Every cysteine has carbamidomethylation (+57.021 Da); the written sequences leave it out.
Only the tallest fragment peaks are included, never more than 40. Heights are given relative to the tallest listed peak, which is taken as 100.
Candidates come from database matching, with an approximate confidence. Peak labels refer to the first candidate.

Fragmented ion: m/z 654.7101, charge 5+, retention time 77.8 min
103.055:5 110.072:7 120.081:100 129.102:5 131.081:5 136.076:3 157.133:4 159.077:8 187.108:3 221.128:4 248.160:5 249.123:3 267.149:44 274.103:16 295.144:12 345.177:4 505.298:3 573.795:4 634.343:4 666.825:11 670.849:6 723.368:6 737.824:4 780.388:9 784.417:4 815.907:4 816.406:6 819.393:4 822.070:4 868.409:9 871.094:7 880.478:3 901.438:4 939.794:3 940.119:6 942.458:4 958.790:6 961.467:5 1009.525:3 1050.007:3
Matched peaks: imm. H (110.072) | imm. F (120.081) | y1-H2O (129.102) | int. TG-CO (131.081) | imm. Y (136.076) | int. TG (159.077) | int. FT-CO (221.128) | y2 (248.160) | int. FT (249.123) | a2 (267.149) | int. TGD (274.103) | b2 (295.144) | y4 (505.298) | y9^2+ (573.795) | y5 (634.343) | y11^2+ (666.825) | y12^2+ (723.368) | b13-H2O^2+ (737.824) | y13^2+ (780.388) | y14^2+ (815.907) | y14^2+ isotope (816.406) | y21^3+ (819.393) | y22^3+ (868.409) | y7 (880.478) | y23^3+ (901.438) | y25^3+ (958.790) | y8 (1009.525) | y18^2+ (1050.007)
What it could be: {"FFTGDVFGYHGYTFANLGEHEFVEEKTK": 0.99}
Modifications: none
Formula: C154H209N35O45
Calculated monoisotopic mass: 3268.5142 Da
Share of listed intensity explained: 85%
Bond coverage: 16 of 27
Source protein: SUMO-activating enzyme subunit 1 (SAE1, Q9UBE0)
Measured neutral mass: 3268.514 Da

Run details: The biological material was derived from Homo sapiens. Sample details: extract: whole proteome; method: triplex SILAC (light/medium/heavy), basic reversed-phase fractionation, Q Exactive; silac mix: light DMSO, medium lenalidomide 1 uM, heavy lenalidomide 10 uM; fraction: 02. Peptides were produced with trypsin as the protease. Peptide fragmentation: HCD.